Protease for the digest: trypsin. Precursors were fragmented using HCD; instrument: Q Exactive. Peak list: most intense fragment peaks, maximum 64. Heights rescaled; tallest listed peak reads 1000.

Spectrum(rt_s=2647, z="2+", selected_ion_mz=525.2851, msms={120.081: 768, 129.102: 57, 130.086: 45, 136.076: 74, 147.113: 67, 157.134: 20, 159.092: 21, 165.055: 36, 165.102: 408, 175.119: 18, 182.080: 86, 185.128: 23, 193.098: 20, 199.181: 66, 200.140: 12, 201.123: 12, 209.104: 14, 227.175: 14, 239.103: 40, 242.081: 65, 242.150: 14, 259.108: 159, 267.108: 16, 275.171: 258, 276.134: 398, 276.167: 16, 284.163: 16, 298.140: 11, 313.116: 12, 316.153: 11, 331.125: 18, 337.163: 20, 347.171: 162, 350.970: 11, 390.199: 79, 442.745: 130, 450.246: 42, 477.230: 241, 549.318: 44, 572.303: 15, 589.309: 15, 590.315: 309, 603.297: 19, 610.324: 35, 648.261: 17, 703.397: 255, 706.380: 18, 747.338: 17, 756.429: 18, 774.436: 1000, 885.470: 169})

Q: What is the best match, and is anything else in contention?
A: FQALLSDGAK
Chance of being right: 99%

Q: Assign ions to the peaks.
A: 120.081 = imm F | 129.102 = y(1)-H2O+ | 130.086 = y(1)-NH3+ | 147.113 = y(1)+ | 157.134 = internal AL-CO | 185.128 = internal AL | 199.181 = internal LL-CO | 200.140 = y(2)-H2O+ | 201.123 = y(2)-NH3+ | 227.175 = internal LL | 259.108 = b(2)-NH3+ | 275.171 = y(3)+ | 276.134 = b(2)+ | 298.140 = internal LSD-H2O | 316.153 = internal LSD | 331.125 = internal SDGA | 347.171 = b(3)+ | 390.199 = y(4)+ | 442.745 = y(9)-H2O++ | 477.230 = y(5)+ | 572.303 = y(6)-H2O+ | 590.315 = y(6)+ | 703.397 = y(7)+ | 756.429 = y(8)-H2O+ | 774.436 = y(8)+ | 885.470 = y(9)-NH3+

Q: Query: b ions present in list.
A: b2 and b3.

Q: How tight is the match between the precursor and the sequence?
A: Calculated m/z 525.2849 implies an error of +0.3 ppm.